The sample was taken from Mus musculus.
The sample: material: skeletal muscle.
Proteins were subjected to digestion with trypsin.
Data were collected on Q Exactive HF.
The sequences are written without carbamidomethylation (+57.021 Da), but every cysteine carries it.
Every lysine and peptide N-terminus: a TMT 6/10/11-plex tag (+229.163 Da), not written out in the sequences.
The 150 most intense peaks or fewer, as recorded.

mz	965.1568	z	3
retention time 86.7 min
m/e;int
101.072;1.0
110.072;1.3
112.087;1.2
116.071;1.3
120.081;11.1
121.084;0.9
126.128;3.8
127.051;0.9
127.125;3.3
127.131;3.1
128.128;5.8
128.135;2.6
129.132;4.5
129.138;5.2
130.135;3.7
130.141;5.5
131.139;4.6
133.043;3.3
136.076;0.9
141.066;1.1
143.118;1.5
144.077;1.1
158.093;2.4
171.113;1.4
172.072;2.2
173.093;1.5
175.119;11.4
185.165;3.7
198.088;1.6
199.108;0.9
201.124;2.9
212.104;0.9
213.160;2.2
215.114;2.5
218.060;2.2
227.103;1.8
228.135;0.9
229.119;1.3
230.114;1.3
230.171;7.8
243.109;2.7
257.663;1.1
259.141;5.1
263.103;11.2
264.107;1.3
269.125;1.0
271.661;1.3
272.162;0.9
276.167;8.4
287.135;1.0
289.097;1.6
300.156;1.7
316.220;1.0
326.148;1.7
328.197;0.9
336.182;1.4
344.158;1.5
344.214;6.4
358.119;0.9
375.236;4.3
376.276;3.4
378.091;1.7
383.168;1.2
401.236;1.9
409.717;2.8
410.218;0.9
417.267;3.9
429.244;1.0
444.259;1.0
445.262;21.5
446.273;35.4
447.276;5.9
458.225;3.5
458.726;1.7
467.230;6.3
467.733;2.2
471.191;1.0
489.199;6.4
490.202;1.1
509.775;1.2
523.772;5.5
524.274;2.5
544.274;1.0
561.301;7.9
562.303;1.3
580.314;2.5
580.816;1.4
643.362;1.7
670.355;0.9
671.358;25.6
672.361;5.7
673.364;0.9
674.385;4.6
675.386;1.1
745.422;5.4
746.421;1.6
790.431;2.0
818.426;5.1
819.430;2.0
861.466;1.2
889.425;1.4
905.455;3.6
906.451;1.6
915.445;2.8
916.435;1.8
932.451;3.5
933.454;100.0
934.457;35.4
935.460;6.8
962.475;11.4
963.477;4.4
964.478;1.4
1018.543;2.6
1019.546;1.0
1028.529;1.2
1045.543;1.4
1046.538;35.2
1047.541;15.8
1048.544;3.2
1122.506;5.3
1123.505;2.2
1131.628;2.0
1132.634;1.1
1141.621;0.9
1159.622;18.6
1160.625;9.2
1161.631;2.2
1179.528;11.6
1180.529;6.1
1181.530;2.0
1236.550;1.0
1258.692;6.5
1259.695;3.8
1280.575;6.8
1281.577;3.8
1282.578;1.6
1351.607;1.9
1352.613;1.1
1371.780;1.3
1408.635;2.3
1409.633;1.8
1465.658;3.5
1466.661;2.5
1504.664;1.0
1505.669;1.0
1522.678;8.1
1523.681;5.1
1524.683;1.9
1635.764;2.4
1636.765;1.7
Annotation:
175.119  y1
276.167  y2
375.236  y3
446.273  y4
561.301  y5
674.385  y6
745.422  y7
905.455  y8
962.475  y9
1122.506  y10
1179.528  y11
1280.575  y12
1351.607  y13
1408.635  y14
1465.658  y15
1522.678  y16
1635.764  y17
344.214  b1
445.262  b2
671.358  b4
818.426  b5
933.454  b6
1046.538  b7
1159.622  b8
1258.692  b9
1371.780  b10
158.093  y1-17
259.141  y2-17
429.244  y4-17
544.274  y5-17
1504.664  y16-18
915.445  b6-18
916.435  b6-17
1028.529  b7-18
1141.621  b8-18
316.220  a1
417.267  a2
643.362  a4
790.431  a5
1018.543  a7
1131.628  a8
143.118  int. IG-28
171.113  int. IG
172.072  int. GGG
173.093  int. AT
185.165  int. LV-28
199.108  int. TP
201.124  int. VT
212.104  int. GAT-18
213.160  int. LV
218.060  int. GC
227.103  int. PE
228.135  int. IGG
229.119  int. DI
230.114  int. GAT
243.109  int. GGGA
263.103  int. FD
272.162  int. AVT
287.135  int. GGAT
289.097  int. GCA
300.156  int. ALD
378.091  int. CGC
489.199  int. PEFD
112.087  immonium R-17
120.081  immonium F
133.043  immonium C(cam)
230.171  intact tag
126.128  tag reporter
127.125  tag reporter
127.131  tag reporter
128.128  tag reporter
128.135  tag reporter
129.132  tag reporter
129.138  tag reporter
130.135  tag reporter
130.141  tag reporter
131.139  tag reporter
121.084  immonium F M+1
264.107  int. FD M+1
447.276  y4 M+1
490.202  int. PEFD M+1
562.303  y5 M+1
672.361  b4 M+1
673.364  b4 M+2
675.386  y6 M+1
746.421  y7 M+1
819.430  b5 M+1
906.451  y8 M+1
934.457  b6 M+1
935.460  b6 M+2
963.477  y9 M+1
964.478  y9 M+2
1019.546  a7 M+1
1047.541  b7 M+1
1048.544  b7 M+2
1123.505  y10 M+1
1132.634  a8 M+1
1160.625  b8 M+1
1161.631  b8 M+2
1180.529  y11 M+1
1181.530  y11 M+2
1259.695  b9 M+1
1281.577  y12 M+1
1282.578  y12 M+2
1352.613  y13 M+1
1409.633  y14 M+1
1466.661  y15 M+1
1505.669  y16-18 M+1
1523.681  y16 M+1
1524.683  y16 M+2
1636.765  y17 M+1
Matches:
1. NTPEFDILVIGGGATGCGCALDAVTR [99%]
PTMs: only the fixed ones; Calculated monoisotopic mass: 2892.4313 Da; Error: +6.0 ppm; Intensity explained: 90%; Cleavages seen: 24 of 25; Protein: Glycerol-3-phosphate dehydrogenase, mitochondrial (Gpd2, Q64521); Location: 66-91; Protein's organism: Mus musculus; Observed mass: 2892.449 Da; Order not shown by the fragments: P3-E4